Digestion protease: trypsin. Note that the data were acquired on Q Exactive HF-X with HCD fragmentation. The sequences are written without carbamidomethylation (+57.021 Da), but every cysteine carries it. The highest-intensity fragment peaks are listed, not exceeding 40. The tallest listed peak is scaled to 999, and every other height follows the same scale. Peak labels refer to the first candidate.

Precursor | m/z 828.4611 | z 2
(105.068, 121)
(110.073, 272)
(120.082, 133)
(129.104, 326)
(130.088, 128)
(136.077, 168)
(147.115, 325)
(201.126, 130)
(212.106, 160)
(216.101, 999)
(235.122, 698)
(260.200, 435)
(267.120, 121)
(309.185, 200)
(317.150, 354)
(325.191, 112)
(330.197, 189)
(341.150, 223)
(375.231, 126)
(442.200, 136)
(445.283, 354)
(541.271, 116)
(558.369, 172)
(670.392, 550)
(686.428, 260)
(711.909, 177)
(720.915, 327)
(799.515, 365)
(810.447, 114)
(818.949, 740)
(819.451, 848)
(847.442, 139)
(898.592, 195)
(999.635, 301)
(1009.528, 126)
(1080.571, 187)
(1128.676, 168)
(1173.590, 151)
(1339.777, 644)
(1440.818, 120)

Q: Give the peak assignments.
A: 147.12 (y1 +K); 260.20 (y2 +L); 445.28 (y4 +GQ); 558.37 (y5 +I); 686.43 (y6 +Q); 799.52 (y7 +I); 898.59 (y8 +V); 999.64 (y9 +T); 1128.68 (y10 +E); 1339.78 (y12 +PN); 670.39 (y12 2+); 1440.82 (y13 +T); 720.92 (y13 2+); 216.10 (b2 +SQ); 317.15 (b3 +T); 129.10 (y1-H2O); 130.09 (y1-NH3); 711.91 (y13-H2O 2+); 819.45 (parent-H2O 2+); 201.13 (TV internal); 212.11 (PN internal); 341.15 (PNE internal); 442.20 (TPNE internal); 541.27 (PNETV internal)

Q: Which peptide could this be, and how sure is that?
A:
* SQTPNETVIQIGQLK, 0.99